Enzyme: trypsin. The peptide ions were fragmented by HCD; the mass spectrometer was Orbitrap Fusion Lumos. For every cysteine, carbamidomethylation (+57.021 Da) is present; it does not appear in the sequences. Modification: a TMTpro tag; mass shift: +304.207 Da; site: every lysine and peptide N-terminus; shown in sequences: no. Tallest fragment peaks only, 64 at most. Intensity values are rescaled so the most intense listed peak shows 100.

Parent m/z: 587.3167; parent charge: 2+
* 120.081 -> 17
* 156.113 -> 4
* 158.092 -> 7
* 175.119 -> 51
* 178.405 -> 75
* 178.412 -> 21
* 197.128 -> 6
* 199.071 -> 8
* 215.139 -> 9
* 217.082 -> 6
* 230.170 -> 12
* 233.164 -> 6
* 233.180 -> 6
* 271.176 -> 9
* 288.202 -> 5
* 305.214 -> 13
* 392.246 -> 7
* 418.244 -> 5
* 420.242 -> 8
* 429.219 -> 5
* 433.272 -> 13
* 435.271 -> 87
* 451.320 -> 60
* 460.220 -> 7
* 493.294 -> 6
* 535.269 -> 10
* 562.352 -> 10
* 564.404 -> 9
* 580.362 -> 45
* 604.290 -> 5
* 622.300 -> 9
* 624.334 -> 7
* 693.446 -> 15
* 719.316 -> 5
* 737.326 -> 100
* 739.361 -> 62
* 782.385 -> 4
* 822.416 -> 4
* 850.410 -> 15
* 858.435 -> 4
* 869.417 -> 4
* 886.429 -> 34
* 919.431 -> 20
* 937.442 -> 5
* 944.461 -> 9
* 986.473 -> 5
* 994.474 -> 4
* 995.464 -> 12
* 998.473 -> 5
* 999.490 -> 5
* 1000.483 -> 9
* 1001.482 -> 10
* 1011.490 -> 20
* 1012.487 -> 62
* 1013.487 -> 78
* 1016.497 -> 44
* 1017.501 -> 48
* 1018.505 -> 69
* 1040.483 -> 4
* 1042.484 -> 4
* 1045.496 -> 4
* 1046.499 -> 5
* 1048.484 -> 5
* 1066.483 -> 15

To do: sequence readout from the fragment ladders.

The neutral mass calculated from the precursor m/z 587.3167 and charge 2+ is 1172.619 Da.

y fragments, read from the C-terminus, starting with one water and one proton (19.018):
y1 175.119: +156.101 = R
y2 288.202: +113.083 = L/I
y3 435.271: +147.069 = F
y(n) 782.385: +347.114 = a stretch that the mass alone does not identify
Taking the last y ion from MH+ leaves 391.24 = S with the terminal +304.21

The b ladder begins at 1.007 (a proton) and is read from the N-terminus:
b1 392.246: +391.239 = S with the terminal +304.21
b2 493.294: +101.048 = T
b3 624.334: +131.040 = M
b4 739.361: +115.027 = D
b5 886.429: +147.068 = F
MH+ minus water minus the last b ion: 269.19 = a gap that fits L/I + R (order open)

Match = STMDFIR, mass (calc.) = 1172.618 Da. Note that the steps do not separate L from I.

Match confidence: 99%
Matched peaks: {"y1": 175.12, "y2": 288.20, "y3": 435.27, "y6": 782.39, "b1": 392.25, "b2": 493.29, "b3": 624.33, "b4": 739.36, "b5": 886.43, "y1-NH3": 158.09, "y2-NH3": 271.18, "y3-NH3": 418.24, "a5": 858.44, "imm F": 120.08, "whole tag": 305.21}